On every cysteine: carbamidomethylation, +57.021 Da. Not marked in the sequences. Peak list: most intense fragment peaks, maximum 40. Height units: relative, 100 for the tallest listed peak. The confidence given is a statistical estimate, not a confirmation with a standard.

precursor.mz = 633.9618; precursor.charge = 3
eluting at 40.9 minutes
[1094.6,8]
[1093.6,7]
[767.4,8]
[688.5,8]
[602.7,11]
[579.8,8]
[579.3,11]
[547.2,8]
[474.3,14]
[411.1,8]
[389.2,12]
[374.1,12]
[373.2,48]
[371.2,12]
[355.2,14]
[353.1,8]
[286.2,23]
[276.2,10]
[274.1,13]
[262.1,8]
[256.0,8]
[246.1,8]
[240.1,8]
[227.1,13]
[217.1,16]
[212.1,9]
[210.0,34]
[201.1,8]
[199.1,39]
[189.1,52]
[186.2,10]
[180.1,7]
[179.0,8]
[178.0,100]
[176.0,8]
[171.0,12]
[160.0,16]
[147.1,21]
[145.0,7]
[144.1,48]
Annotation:
- a2, 189.1
- y3, 373.2
- b2-H2O, 199.1
- y1, 147.1
- b2, 217.1
- y4, 474.3
- y3-H2O, 355.2
- b3, 274.1
- b4, 389.2
- y3 iso1, 374.1
- b4-H2O, 371.2
- y10++, 579.3
- y2, 276.2
- b3-H2O, 256.0
- y6, 688.5
- a3, 246.1
Candidates:
#1 DTGDLLQGQM(ox)HDVTPEK	secure
PTMs: oxidation on M10
Explained intensity: 44%
Backbone bonds with an ion: 9 of 16
Observed mass: 1898.864 Da
Order not shown by the fragments: D1-T2, L5-Q7, G8-H11, D12-V13

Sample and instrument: Proteins were proteolysed with trypsin. MS2 fragmentation method: HCD. Fragments were measured at unit resolution, so match them within 0.5 m/z.